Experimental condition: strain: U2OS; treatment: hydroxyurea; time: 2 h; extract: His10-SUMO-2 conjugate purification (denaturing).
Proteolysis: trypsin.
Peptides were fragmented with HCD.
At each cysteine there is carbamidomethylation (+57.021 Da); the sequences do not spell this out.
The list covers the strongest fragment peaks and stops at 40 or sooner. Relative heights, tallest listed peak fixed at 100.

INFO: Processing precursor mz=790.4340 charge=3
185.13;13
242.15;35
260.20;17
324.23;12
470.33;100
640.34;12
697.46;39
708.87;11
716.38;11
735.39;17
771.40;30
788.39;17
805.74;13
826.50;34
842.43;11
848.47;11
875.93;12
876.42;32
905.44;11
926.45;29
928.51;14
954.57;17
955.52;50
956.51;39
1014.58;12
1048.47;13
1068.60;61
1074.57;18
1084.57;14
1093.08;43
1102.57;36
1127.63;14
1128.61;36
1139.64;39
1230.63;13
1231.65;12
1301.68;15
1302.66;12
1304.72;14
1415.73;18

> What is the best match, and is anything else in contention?
IAGLCNRAVFQANQENLPILK [almost certain, 99%]

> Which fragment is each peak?
b2 185.13, b3 242.15, y2 260.20, int. LPI 324.23, y4 470.33, y6 697.46, y7 826.50, y8 954.57, b9 955.52, y9 1068.60, b10-H2O 1084.57, y19^2 1093.08, b10 1102.57, y20^2 1128.61, y10 1139.64, b11 1230.63, b12 1301.68, b13 1415.73

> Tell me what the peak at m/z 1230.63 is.
At m/z 1230.63: b11, corresponding to the first 11 residues (IAGLCNRAVFQ), charge 1+.

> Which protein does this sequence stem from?
Sodium/potassium-transporting ATPase subunit alpha-1 (ATP1A1, P05023), residues 424 to 444.

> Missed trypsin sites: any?
1 (after R7).

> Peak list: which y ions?
y2, y4, y6, y7, y8, y9, y10, y19 and y20.